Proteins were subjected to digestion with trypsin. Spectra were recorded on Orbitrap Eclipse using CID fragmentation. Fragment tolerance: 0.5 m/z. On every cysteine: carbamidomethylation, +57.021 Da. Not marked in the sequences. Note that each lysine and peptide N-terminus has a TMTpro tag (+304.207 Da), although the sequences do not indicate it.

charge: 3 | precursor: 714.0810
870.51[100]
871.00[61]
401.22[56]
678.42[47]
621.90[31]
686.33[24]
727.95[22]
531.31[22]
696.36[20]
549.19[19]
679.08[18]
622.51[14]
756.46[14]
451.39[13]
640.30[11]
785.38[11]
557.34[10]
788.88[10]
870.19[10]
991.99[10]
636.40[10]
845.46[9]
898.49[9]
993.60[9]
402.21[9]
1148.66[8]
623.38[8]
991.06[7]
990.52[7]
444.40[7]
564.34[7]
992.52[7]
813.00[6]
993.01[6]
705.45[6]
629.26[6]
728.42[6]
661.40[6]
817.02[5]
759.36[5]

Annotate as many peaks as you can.
- y3, 401.22
- y5, 629.26
- y6, 686.33
- y7, 785.38
- y8, 898.49
- b5²⁺, 444.40
- b7²⁺, 557.34
- b8²⁺, 621.90
- b9²⁺, 678.42
- b10²⁺, 727.95
- b11²⁺, 756.46
- b12²⁺, 813.00
- b13²⁺, 870.51
- y3 isotope, 402.21

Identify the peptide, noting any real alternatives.
RTPVELLELVGLDPER 99%